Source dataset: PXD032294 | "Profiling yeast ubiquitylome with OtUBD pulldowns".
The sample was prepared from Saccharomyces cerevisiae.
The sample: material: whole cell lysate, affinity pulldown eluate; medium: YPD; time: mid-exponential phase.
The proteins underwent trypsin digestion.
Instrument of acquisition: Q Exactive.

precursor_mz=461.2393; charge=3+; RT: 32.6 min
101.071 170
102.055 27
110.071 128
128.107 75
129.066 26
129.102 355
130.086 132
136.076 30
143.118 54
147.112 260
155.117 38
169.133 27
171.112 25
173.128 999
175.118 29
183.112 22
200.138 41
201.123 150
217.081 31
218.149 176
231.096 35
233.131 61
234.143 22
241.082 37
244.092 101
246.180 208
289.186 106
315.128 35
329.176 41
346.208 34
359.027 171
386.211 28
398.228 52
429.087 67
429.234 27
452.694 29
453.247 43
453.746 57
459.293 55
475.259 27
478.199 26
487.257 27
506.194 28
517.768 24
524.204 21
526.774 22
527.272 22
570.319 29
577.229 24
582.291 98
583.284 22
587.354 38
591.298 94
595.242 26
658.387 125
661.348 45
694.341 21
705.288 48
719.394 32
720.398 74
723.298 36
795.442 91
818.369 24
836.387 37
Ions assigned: 147.112 [y1], 218.149 [y2], 346.208 [y3], 459.293 [y4], 587.354 [y5], 658.387 [y6], 795.442 [y7], 398.228 [y7++], 526.774 [y9++], 591.298 [y10++], 201.123 [b2], 129.102 [y1-H2O], 130.086 [y1-NH3], 200.138 [y2-H2O], 570.319 [y5-NH3], 453.746 [y8-NH3++], 517.768 [y9-H2O++], 582.291 [y10-H2O++], 183.112 [b2-H2O], 173.128 [a2], 101.071 [imm Q], 102.055 [imm E], 110.071 [imm H], 527.272 [y9++ 13C]
Match: TVEEQHAQLQAK 99%
Mods: none
Formula: C58H96N18O21
Intensity explained: 63%
Backbone bonds with an ion: 9 of 11
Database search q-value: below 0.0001
Protein match: EH domain-containing and endocytosis protein 1 (EDE1, P34216)
Organism: Saccharomyces cerevisiae
Neutral mass: 1380.696 Da
Residues the ladder does not order: T1-V2, E4-Q5